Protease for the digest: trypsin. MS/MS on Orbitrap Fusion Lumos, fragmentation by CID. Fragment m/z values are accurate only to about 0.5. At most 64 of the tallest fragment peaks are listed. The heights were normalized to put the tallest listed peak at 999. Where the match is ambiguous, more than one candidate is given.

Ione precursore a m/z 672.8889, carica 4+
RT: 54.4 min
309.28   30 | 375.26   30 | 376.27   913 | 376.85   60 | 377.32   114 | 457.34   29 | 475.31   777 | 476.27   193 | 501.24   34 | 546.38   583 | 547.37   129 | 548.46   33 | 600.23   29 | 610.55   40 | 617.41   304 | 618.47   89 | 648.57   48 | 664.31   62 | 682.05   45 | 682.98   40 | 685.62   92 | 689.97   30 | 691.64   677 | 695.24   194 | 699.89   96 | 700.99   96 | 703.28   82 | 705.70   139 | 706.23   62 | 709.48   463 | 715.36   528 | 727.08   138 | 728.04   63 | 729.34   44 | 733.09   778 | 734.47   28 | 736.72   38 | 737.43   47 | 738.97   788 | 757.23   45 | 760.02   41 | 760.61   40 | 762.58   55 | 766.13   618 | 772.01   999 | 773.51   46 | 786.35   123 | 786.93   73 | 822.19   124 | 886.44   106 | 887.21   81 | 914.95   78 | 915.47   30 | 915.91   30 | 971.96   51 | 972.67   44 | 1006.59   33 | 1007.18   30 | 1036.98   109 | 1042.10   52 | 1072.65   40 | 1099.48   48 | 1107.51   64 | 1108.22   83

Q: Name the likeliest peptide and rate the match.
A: RVTINK[TMT6plex]DTTTIVAEGNEAAVK[TMT6plex] [almost certain, 99%]

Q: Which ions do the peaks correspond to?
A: {"376.27": "y1+", "457.34": "y2-H2O+", "475.31": "y2+", "476.27": "y2+ M+1", "546.38": "y3+", "547.37": "y3+ M+1", "617.41": "y4+", "618.47": "y4+ M+1", "691.64": "b17+++", "715.36": "b18+++", "738.97": "b19+++", "772.01": "b20+++", "786.35": "b12++", "822.19": "b13++", "886.44": "b14++", "1036.98": "b17++"}

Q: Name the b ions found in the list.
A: b12, b13, b14, b17, b18, b19 and b20.

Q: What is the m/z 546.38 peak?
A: The annotation at m/z 546.38 is y3+, which stands for the last 3 residues (AVK), charge 1+.